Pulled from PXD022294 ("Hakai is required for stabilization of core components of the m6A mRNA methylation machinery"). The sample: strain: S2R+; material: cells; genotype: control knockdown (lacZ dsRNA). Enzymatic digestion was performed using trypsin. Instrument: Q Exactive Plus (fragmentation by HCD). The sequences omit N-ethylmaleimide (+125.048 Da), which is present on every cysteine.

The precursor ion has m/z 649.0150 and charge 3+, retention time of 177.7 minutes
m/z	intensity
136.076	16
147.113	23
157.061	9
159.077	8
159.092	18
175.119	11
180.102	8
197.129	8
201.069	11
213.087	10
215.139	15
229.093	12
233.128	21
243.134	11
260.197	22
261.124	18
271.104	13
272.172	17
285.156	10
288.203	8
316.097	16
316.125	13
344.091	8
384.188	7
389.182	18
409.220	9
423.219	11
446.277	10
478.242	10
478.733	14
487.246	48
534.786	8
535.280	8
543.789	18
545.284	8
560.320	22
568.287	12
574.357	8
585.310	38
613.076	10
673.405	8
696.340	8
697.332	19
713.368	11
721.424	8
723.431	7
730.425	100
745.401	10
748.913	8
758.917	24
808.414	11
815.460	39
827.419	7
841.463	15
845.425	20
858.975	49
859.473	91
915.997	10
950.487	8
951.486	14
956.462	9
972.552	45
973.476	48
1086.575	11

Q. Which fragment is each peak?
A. 136.076 imm. Y, 147.113 y1, 159.092 imm. W, 215.139 internal LE-28, 229.093 b3, 233.128 internal PY-28, 243.134 internal LE, 260.197 y2, 261.124 internal PY, 285.156 internal GLN, 316.125 b4, 389.182 internal PYQ, 423.219 b8(2+), 446.277 y3, 478.242 b9-18(2+), 478.733 b9-17(2+), 487.246 b9(2+), 534.786 b10-18(2+), 535.280 b10-17(2+), 543.789 b10(2+), 545.284 internal RPYQ, 560.320 y4, 568.287 b6-17, 585.310 b6, 673.405 y5, 730.425 y6, 758.917 y12(2+), 815.460 y13(2+), 827.419 b8-18, 841.463 y7-18, 845.425 b8, 858.975 y14(2+), 859.473 y7, 915.997 y15(2+), 956.462 b9-17, 972.552 y8, 1086.575 b10

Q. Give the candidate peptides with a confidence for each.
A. GGNSLRPYQLEGLNWLK, confident, 99%

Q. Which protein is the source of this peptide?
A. Kismet, isoform C (kis, B7Z002), residues 2025 to 2041.

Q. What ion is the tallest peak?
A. m/z 730.425 represents y6, namely the last 6 residues (GLNWLK), charge 1+.

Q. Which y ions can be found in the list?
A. y1, y2, y3, y4, y5, y6, y7, y8, y12, y13, y14 and y15.